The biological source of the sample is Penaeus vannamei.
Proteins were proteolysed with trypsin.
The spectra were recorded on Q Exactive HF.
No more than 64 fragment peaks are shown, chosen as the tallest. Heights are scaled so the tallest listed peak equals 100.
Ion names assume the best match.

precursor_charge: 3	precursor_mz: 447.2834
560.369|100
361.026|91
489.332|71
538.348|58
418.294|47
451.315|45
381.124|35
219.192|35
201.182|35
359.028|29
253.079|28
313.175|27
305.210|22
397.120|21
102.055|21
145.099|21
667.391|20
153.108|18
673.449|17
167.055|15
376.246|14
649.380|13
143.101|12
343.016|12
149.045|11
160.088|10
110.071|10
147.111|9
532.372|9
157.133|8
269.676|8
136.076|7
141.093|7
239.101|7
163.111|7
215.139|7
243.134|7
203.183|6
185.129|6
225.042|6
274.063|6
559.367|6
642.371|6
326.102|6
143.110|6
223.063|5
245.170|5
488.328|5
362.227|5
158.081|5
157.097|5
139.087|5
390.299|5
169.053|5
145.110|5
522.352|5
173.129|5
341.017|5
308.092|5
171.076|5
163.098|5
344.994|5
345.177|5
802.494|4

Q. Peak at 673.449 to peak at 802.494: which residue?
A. The match is glutamate (E): gap 129.045, residue mass 129.043.

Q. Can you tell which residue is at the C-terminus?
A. Residue: lysine (K).

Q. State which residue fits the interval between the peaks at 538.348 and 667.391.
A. Peak-to-peak difference 129.043; matches glutamate (E), residue mass 129.043.

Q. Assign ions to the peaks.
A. 451.315 is y1+ +K[iTRAQ8plex], 538.348 is y2+ +S, 269.676 is y2++, 667.391 is y3+ +E, 418.294 is b1+ +[iTRAQ8plex]-I, 489.332 is b2+ +A, 560.369 is b3+ +A, 673.449 is b4+ +L, 802.494 is b5+ +E, 649.380 is y3-H2O+, 390.299 is a1+, 532.372 is a3+, 102.055 is imm(E), 305.210 is intact tag

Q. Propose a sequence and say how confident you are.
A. [iTRAQ8plex]-IAALESK[iTRAQ8plex]
Assignment confidence: 0.99